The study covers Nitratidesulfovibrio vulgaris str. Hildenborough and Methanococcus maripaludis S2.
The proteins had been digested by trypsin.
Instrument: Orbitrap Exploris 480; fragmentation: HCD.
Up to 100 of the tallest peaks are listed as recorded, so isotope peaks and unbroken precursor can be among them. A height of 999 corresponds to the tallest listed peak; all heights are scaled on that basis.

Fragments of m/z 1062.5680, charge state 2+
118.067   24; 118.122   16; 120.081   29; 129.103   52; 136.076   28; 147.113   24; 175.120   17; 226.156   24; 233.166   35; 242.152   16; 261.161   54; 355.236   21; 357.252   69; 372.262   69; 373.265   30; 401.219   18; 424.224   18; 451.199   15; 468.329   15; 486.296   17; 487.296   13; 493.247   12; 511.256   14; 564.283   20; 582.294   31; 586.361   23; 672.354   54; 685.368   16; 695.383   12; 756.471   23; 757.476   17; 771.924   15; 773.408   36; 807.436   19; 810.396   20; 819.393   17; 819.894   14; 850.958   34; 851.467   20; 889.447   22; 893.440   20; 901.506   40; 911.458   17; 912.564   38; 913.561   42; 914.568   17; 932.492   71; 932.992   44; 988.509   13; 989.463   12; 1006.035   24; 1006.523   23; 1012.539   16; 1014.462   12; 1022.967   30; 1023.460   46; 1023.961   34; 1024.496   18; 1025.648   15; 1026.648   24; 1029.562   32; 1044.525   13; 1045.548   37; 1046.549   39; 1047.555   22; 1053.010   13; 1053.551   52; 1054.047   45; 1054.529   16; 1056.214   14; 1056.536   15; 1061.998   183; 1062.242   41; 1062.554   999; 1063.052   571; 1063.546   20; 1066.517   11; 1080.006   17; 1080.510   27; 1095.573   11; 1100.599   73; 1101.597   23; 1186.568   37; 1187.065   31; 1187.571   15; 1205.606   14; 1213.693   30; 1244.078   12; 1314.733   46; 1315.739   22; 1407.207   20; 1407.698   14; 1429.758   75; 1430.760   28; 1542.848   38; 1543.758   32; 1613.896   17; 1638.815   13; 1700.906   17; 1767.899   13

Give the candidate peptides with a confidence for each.
1. IFYSALDTLAQKTGEEPLK, probability 99%

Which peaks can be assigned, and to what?
y13 1429.758; y10 1100.599; y17^2+ 932.492; y3 357.252; y6 672.354; b2 261.161; p-H2O^2+ 1053.551; y1-H2O 129.103; y12 1314.733; p-H2O^2+ iso1 1054.047; y17^2+ iso1 932.992; y8 901.506; y14 1542.848; y7 773.408; a2 233.166; y16^2+ 850.958; y9 1029.562; b5 582.294; y11 1213.693; immonium F 120.081; immonium Y 136.076; y13 iso1 1430.760; y18^2+ 1006.035; y1 147.113; y10 iso1 1101.597; b9-H2O 1006.523; y12 iso1 1315.739; y16^2+ iso1 851.467; b5-H2O 564.283; b8-H2O 893.440; b7 810.396; y15^2+ 807.436; b3 424.224; y16 1700.906; y4 486.296; b8 911.458; y15 1613.896; y9-NH3 1012.539; y14^2+ 771.924; b11-H2O 1205.606; b4 511.256; b15 1638.815; b16 1767.899; b4-H2O 493.247; b6 695.383; b10 1095.573

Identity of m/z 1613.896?
The ion y15 accounts for m/z 1613.896: the last 15 residues (ALDTLAQKTGEEPLK), charge 1+.